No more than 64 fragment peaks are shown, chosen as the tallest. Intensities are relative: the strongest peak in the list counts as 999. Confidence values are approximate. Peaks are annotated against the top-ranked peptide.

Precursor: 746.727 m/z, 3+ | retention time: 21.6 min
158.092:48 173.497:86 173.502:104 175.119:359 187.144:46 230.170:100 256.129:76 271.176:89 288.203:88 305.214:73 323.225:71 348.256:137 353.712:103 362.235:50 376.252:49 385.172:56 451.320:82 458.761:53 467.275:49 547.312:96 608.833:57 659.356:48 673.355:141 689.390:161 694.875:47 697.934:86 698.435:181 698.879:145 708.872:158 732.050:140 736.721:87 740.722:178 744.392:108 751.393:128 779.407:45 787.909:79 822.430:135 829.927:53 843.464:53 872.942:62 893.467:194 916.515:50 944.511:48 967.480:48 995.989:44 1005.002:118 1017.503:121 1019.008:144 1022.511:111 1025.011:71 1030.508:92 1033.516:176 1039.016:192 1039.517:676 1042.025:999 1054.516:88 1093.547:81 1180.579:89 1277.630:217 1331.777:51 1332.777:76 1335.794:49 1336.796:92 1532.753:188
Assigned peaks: {"175.12": "y1", "288.20": "y2", "751.39": "y7", "822.43": "y8", "893.47": "y9", "1022.51": "y10", "1093.55": "y11", "1180.58": "y12", "1277.63": "y13", "1532.75": "y16", "362.24": "b1", "353.71": "b4²⁺", "608.83": "b10²⁺", "673.36": "b11²⁺", "708.87": "b12²⁺", "744.39": "b13²⁺", "787.91": "b14²⁺", "158.09": "y1-NH3", "271.18": "y2-NH3", "689.39": "b4-NH3", "843.46": "b6-NH3", "944.51": "b7-NH3", "872.94": "b16-H2O²⁺", "967.48": "b18-NH3²⁺", "740.72": "precursor-H2O³⁺", "256.13": "internal-PGT", "385.17": "internal-PSAE", "305.21": "whole tag"}
Best match: (tmtpro)-GTSRPGTPSAEAASTSSTLR [confident]
Elemental formula: C85[13C]7H157N27[15N]2O35 | Cleavages seen: 12 of 19 | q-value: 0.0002 | Source protein: General transcription factor IIF subunit 1 (Gtf2f1, Q6AY96) | Location: 383-402

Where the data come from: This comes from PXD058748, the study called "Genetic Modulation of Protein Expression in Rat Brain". Origin (species): Rattus norvegicus. Conditions of this sample: material: whole brain. Digested with trypsin. Fragmentation by HCD; spectra measured on Orbitrap Fusion.